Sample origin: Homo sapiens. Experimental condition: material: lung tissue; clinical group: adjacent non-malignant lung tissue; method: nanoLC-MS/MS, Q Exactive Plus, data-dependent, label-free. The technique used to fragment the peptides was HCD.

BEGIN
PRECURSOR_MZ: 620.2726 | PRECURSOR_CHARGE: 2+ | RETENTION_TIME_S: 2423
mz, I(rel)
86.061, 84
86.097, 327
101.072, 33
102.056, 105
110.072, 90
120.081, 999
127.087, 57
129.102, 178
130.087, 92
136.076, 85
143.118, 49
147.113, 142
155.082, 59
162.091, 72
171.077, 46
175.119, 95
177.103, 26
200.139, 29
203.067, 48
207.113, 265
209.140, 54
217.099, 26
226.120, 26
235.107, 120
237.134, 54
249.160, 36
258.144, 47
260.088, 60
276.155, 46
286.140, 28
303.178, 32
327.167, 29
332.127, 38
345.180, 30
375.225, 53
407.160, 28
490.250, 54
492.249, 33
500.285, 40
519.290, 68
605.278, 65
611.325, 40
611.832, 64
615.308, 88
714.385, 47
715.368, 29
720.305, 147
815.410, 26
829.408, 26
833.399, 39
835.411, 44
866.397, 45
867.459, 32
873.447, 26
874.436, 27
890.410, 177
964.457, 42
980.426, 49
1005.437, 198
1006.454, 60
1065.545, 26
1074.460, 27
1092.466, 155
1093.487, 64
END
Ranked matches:
#1 FSDGLDDDVEK	0.99
Error: +0.3 ppm
Organism: Homo sapiens
Neutral mass: 1238.531 Da
Peak assignments: immonium F = 120.081, immonium L/I = 86.097, a2 = 207.113, y9 = 1005.437, y1-H2O = 129.102, y8 = 890.410, y10 = 1092.466, y6 = 720.305, y1 = 147.113, b2 = 235.107, immonium E = 102.056, y1-NH3 = 130.087, y5 = 605.278, int. SDG = 260.088, y4 = 490.250, y3 = 375.225, int. SD = 203.067, y2-H2O = 258.144, y2 = 276.155, b3-H2O = 332.127, b4 = 407.160, int. DGL = 286.140, y10-H2O = 1074.460, b2-H2O = 217.099